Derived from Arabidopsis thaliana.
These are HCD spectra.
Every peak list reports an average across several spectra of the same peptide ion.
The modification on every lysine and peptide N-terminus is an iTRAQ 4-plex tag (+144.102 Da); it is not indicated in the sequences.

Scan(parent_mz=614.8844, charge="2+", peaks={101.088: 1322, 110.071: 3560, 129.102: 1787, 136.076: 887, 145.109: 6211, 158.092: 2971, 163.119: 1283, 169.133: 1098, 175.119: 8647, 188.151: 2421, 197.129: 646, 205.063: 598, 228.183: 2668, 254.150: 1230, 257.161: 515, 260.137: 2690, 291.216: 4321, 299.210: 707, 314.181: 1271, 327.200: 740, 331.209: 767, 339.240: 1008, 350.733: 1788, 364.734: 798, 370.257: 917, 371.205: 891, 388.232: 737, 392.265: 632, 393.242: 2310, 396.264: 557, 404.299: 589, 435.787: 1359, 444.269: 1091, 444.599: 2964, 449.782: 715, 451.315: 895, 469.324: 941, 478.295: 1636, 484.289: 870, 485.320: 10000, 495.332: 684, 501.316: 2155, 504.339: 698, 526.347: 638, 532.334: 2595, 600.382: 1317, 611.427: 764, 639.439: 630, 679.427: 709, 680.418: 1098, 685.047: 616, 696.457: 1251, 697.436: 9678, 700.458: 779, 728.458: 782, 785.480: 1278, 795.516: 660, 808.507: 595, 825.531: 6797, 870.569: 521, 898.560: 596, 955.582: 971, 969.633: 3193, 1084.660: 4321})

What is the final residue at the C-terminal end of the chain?
R (arginine).

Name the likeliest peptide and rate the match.
DKPVGLGVR
Confidence: very strong, 99%

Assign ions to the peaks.
  145.109 whole tag
  158.092 y1-NH3
  169.133 PV-CO internal
  175.119 y1
  197.129 PV internal
  254.150 PVG internal
  257.161 y2-NH3
  260.137 b1
  314.181 y3-NH3
  327.200 VGLG internal
  331.209 y3
  364.734 b4^2
  370.257 KP internal
  393.242 b5^2
  449.782 b6^2
  469.324 KPV internal
  478.295 b7^2
  484.289 y5-NH3
  485.320 y8^2
  501.316 y5
  504.339 a2
  526.347 KPVG internal
  532.334 b2
  600.382 y6
  697.436 y7
  700.458 a4
  728.458 b4
  785.480 b5
  870.569 a6
  898.560 b6
  955.582 b7
  969.633 y8

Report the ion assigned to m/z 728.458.
The m/z 728.458 peak is b4, meaning the first 4 residues (DKPV), charge 1+.

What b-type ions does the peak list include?
b1, b2, b4, b5, b6 and b7.

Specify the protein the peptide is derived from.
Peroxiredoxin-2E, chloroplastic (PRXIIE, Q949U7), residues 190 to 198.